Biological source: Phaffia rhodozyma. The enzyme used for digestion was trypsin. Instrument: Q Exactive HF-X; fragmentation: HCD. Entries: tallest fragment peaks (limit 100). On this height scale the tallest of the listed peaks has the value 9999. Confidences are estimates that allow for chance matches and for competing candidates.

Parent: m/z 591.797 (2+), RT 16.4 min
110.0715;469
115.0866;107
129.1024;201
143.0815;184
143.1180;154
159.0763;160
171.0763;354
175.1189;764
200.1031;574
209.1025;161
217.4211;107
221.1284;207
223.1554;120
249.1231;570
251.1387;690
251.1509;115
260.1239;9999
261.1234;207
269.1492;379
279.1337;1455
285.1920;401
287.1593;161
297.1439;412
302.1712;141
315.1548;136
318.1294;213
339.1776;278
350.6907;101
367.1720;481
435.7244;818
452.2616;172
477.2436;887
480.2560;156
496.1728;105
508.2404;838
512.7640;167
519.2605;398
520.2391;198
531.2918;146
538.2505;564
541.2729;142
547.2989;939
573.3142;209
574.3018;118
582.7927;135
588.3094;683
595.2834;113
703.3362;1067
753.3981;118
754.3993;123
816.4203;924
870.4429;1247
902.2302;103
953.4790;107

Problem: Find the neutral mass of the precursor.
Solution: 1181.579 Da. Working: subtract the proton mass 1.00728 from the m/z, then multiply by 2.

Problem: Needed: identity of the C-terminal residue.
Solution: The residue is arginine (R).

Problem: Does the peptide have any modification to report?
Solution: No modifications to list.

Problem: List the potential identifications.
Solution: TGAHLDGQVER, probability 0.99

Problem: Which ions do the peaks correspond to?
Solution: 175.1189: y1; 531.2918: y4; 588.3094: y5; 703.3362: y6; 816.4203: y7; 953.4790: y8; 477.2436: y8++; 512.7640: y9++; 541.2729: y10++; 159.0763: b2; 367.1720: b4; 480.2560: b5; 595.2834: b6; 339.1776: a4; 452.2616: a5; 582.7927: parent-H2O++; 110.0715: Imm-H

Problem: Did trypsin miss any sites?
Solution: The peptide contains none.

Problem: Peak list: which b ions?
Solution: b2, b4, b5 and b6.

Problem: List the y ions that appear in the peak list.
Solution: y1, y4, y5, y6, y7, y8, y9 and y10.

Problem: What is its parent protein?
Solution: GTPase-activating protein GYP5 (A0A0F7SMD7), residues 292 to 302.